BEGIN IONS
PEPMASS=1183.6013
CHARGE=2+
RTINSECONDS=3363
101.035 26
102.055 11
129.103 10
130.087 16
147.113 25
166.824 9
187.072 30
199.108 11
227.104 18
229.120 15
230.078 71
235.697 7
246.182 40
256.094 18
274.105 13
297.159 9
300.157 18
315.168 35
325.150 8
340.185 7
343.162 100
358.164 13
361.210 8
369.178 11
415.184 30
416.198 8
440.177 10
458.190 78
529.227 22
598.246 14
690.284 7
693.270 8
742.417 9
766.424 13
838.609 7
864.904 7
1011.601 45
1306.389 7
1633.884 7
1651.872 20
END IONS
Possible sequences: {"(carb)-GEIDASVPELEGDLRGPQVDVK": "high"}
Calculated mass: 2365.1761 Da
Matched intensity: 87%
Bond coverage: 11 of 21
Organism: Homo sapiens
Neutral mass: 2365.188 Da
Order taken from the database: S6-V7, P8-D13, L14-R15, G16-V19
Annotated peaks:
m/z 101.035: b1
m/z 102.055: Imm-E
m/z 129.103: y1-18
m/z 130.087: y1-17
m/z 147.113: y1
m/z 187.072: int. DA
m/z 199.108: int. PE-28
m/z 227.104: int. PE
m/z 229.120: int. ID
m/z 230.078: b2
m/z 246.182: y2
m/z 256.094: int. DAS-18
m/z 274.105: int. DAS
m/z 300.157: int. IDA
m/z 315.168: a3
m/z 325.150: b3-18
m/z 343.162: b3
m/z 358.164: int. EID
m/z 361.210: y3
m/z 415.184: int. LEGD
m/z 440.177: b4-18
m/z 458.190: b4
m/z 529.227: b5
m/z 598.246: b6-18
m/z 742.417: y7
m/z 1011.601: y9
m/z 1651.872: y15

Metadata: The sample is from Homo sapiens. Sample conditions: clinical group: histologically normal; time: adult; material: monocytes; extract: basic reversed-phase peptide fractionation; method: basic reversed-phase fractionation, LTQ Orbitrap Velos; fraction: 18. Proteolytic enzyme: trypsin. The fragments were produced by HCD.